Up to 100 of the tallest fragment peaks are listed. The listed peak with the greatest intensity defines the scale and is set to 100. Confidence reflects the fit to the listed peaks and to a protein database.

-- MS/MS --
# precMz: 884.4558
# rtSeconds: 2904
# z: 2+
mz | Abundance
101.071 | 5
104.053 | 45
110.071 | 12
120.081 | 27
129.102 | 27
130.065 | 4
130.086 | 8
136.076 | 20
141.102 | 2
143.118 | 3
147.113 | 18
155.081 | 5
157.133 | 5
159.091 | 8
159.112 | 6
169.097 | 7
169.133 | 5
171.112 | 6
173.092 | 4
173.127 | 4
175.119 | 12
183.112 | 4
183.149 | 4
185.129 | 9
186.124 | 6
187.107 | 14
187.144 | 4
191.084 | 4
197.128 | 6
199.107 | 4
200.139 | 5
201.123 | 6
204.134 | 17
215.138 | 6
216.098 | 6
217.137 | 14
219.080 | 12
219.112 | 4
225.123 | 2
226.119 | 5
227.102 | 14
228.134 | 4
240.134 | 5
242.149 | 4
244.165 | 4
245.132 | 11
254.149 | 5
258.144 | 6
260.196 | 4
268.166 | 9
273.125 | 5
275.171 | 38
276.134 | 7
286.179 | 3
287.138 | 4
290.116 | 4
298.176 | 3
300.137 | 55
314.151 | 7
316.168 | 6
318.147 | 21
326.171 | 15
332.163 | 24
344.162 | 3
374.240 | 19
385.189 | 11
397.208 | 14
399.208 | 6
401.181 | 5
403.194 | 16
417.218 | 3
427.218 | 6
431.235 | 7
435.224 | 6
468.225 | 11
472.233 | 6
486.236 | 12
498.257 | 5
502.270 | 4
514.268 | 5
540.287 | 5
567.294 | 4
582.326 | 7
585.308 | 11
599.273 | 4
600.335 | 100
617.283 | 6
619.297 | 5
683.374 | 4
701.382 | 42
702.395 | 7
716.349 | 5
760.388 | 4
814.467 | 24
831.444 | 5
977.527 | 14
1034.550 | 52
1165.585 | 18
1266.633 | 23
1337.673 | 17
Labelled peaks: 147.113 y(1) +K; 204.134 y(2) +G; 275.171 y(3) +A; 374.240 y(4) +V; 600.335 y(6) +PE; 701.382 y(7) +T; 814.467 y(8) +I; 977.527 y(9) +Y; 1034.550 y(10) +G; 1165.585 y(11) +M; 1266.633 y(12) +T; 1337.673 y(13) +A; 187.107 b(2) +VS; 318.147 b(3) +M; 431.235 b(4) +L; 502.270 b(5) +A; 129.102 y(1)-H2O; 130.086 y(1)-NH3; 186.124 y(2)-H2O; 258.144 y(3)-NH3; 582.326 y(6)-H2O; 683.374 y(7)-H2O; 169.097 b(2)-H2O; 300.137 b(3)-H2O; 585.308 b(6)-H2O; 716.349 b(7)-H2O; 159.112 a(2); 143.118 internal-VA-CO; 155.081 internal-AT-H2O; 157.133 internal-LA-CO; 171.112 internal-VA; 173.092 internal-AT; 185.129 internal-LA; 187.144 internal-IT-CO; 191.084 internal-SM-CO; 197.128 internal-IT-H2O; 199.107 internal-TP; 215.138 internal-IT; 217.137 internal-ML-CO; 219.080 internal-SM; 227.102 internal-PE; 228.134 internal-VAG; 245.132 internal-ML; 290.116 internal-TMG; 314.151 internal-SML-H2O; 316.168 internal-MLA; 326.171 internal-PEV; 332.163 internal-SML; 397.208 internal-PEVA; 417.218 internal-MLAT; 427.218 internal-TPEV; 435.224 internal-GYIT; 104.053 imm. M; 136.076 imm. Y
Interpretation: VSMLATMGYITPEVAGK
Est. probability: 99%
Mods: none
Precursor error: +1.3 ppm
Bonds covered: 14 of 16
Measured neutral mass: 1766.897 Da
Order not fixed by the main ion series: V1-S2, P12-E13

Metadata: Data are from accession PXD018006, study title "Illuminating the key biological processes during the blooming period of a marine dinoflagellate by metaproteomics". Source organism: Prorocentrum donghaiense. Conditions of this sample: material: cells (field phytoplankton); setting: coastal sea, dinoflagellate bloom area; extract: tryptic peptides, high-pH reversed-phase fraction. The digestion used trypsin. Measured on Q Exactive HF (HCD).